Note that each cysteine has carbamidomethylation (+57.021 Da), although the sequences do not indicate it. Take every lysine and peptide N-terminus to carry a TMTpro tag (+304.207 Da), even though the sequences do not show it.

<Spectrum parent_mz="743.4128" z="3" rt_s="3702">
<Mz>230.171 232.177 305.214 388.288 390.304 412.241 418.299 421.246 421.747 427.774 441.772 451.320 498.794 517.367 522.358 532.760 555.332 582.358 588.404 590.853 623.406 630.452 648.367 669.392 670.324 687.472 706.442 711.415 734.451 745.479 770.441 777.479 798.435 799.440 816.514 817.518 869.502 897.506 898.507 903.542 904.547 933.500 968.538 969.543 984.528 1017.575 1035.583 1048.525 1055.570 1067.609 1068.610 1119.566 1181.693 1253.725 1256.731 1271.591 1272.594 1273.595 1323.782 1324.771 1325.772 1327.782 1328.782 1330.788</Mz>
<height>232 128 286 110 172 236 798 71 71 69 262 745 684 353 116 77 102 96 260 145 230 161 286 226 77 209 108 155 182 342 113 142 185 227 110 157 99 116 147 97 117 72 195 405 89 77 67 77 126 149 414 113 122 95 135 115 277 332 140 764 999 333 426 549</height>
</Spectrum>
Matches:
1. LIVDHNIADYM[Oxidation]TAK (highly likely)
Modified residues: oxidation on M11
Chemical formula: C87[13C]14H164N20[15N]4O29S
Calculated monoisotopic mass: 2227.2168 Da
Error: -0.1 ppm
Matched intensity: 35%
Neutral mass: 2227.217 Da
Peak assignments: 451.320 -> y1, 522.358 -> y2, 623.406 -> y3, 770.441 -> y4, 933.500 -> y5, 1048.525 -> y6, 1119.566 -> y7, 418.299 -> b1, 630.452 -> b3, 745.479 -> b4, 441.772 -> b5++, 498.794 -> b6++, 555.332 -> b7++, 590.853 -> b8++, 648.367 -> b9++, 706.442 -> y4-CH4SO, 869.502 -> y5-CH4SO, 984.528 -> y6-CH4SO, 1055.570 -> y7-CH4SO, 390.304 -> a1, 305.214 -> tag ion

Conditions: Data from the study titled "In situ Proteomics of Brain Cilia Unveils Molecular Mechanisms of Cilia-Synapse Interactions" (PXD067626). The sample is from Mus musculus. Sample conditions: extract: streptavidin-enriched biotinylated proteins; fraction: fraction 8. Proteins were subjected to digestion with trypsin. Fragmentation method: HCD.